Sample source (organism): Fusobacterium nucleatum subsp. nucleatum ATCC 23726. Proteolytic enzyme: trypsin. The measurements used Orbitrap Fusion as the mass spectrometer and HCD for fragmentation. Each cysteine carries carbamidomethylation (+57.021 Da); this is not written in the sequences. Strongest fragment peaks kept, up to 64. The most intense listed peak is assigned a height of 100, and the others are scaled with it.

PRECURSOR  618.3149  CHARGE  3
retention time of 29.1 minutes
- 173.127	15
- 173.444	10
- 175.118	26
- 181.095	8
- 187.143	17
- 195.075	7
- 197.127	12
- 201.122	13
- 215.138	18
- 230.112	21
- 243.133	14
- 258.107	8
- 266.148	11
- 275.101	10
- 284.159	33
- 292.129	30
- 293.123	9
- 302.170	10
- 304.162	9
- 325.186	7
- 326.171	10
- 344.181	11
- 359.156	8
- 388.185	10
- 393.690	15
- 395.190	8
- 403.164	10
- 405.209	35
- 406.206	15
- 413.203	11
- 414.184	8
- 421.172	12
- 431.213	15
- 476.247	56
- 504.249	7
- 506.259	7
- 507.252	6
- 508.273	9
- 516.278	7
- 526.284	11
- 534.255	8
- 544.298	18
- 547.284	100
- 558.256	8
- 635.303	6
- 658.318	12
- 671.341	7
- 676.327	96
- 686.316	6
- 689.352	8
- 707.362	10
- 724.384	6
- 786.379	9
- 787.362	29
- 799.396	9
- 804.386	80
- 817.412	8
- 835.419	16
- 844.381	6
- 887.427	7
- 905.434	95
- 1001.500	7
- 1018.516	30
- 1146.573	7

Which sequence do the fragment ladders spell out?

The precursor at m/z 618.3149, charge 3+, has a neutral mass of 1851.923 Da.

Start at 19.018 (water plus a proton) and follow the y series from the C-terminus:
y1 175.118: +156.100 = R
y2 304.162: +129.044 = E
y3 405.209: +101.047 = T
y4 476.247: +71.038 = A
y5 547.284: +71.037 = A
y6 676.327: +129.043 = E
y7 804.386: +128.059 = Q
y8 905.434: +101.048 = T
y9 1018.516: +113.082 = L/I
y10 1146.573: +128.057 = Q
The last y ion falls 706.36 short of MH+, which corresponds to a stretch of undetermined residues

b series read N-terminus first; origin at a proton (1.007):
b2 201.122: +200.115 = a gap that fits L/I + S, or T + V (order open)
b3 302.170: +101.048 = T
b5 544.298: +242.128 = a gap that fits E + L/I, or K + N (order open)
b6 707.362: +163.064 = Y
b7 835.419: +128.057 = Q

Partial sequence: (200.115 Da)T(242.128 Da)YQLTQEAATER. L is written for L/I.

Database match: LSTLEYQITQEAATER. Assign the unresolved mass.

200.115 Da is LS, whose residues add up to 200.116.
242.128 Da is LE, whose residues add up to 242.127.
Whole peptide: calculated 1851.921 Da, measured 1851.923.

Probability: 0.95
Explained peaks: 173.13 (a(2)) | 175.12 (y(1)) | 187.14 (int. TL-CO) | 197.13 (int. TL-H2O) | 201.12 (b(2)) | 215.14 (int. TL) | 230.11 (y(4)-NH3++) | 243.13 (int. LE) | 258.11 (int. QE) | 284.16 (b(3)-H2O) | 292.13 (int. YQ) | 302.17 (b(3)) | 304.16 (y(2)) | 326.17 (int. TLE-H2O) | 344.18 (int. TLE) | 359.16 (int. TQE) | 388.19 (y(3)-NH3) | 393.69 (y(7)-H2O++) | 403.16 (int. EYQ-H2O) | 405.21 (y(3)) | 421.17 (int. EYQ) | 431.21 (int. STLE) | 476.25 (y(4)) | 506.26 (int. YQIT) | 526.28 (b(5)-H2O) | 534.26 (int. LEYQ) | 544.30 (b(5)) | 547.28 (y(5)) | 658.32 (y(6)-H2O) | 676.33 (y(6)) | 689.35 (b(6)-H2O) | 707.36 (b(6)) | 786.38 (y(7)-H2O) | 787.36 (y(7)-NH3) | 804.39 (y(7)) | 817.41 (b(7)-H2O) | 835.42 (b(7)) | 887.43 (y(8)-H2O) | 905.43 (y(8)) | 1018.52 (y(9)) | 1146.57 (y(10))